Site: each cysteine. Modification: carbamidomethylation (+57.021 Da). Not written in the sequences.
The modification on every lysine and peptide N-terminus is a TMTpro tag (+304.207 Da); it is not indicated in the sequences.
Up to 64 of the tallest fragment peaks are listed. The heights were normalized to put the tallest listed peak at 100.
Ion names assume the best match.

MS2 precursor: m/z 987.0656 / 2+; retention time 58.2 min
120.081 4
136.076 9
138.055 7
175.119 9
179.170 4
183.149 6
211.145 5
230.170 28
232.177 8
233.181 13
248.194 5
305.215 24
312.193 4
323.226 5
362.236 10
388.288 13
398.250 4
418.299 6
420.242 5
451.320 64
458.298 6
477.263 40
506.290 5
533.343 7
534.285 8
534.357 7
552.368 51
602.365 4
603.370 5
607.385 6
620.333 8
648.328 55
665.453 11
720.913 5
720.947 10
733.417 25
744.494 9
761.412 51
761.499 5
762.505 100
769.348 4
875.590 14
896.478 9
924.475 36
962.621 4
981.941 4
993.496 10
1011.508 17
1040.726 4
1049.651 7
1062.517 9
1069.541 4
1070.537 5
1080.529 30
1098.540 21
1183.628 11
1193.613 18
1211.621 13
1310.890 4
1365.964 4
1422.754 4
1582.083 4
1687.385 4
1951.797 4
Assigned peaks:
136.08	Y immonium
183.15	LP-CO internal
211.15	LP internal
305.22	cleaved tag
312.19	PLT internal
362.24	b1+
451.32	y1+
477.26	b2+
506.29	a3+
534.29	b3+
534.36	y2-H2O+
552.37	y2+
620.33	a4+
648.33	b4+
665.45	y3+
733.42	a5+
744.49	y4-H2O+
761.41	b5+
762.51	y4+
875.59	y5+
896.48	a6+
924.48	b6+
962.62	y6+
993.50	b7-H2O+
1011.51	b7+
1049.65	y7+
1080.53	b8-H2O+
1098.54	b8+
1183.63	a9+
1193.61	b9-H2O+
1211.62	b9+
Proposed peptide: GDGNLYSSLPLTK
Reliability: confident, 99%
Calculated mass: 1972.1126 Da
Precursor mass error: +2.0 ppm
Explained intensity: 76%
Taxon: Rattus norvegicus
Neutral mass: 1972.117 Da
Stretches of unproven order: none

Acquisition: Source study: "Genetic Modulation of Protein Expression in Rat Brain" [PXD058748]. Taxon: Rattus norvegicus. Experimental condition: material: whole brain. Protease: trypsin. For these measurements the instrument was Orbitrap Fusion and fragmentation was done by HCD.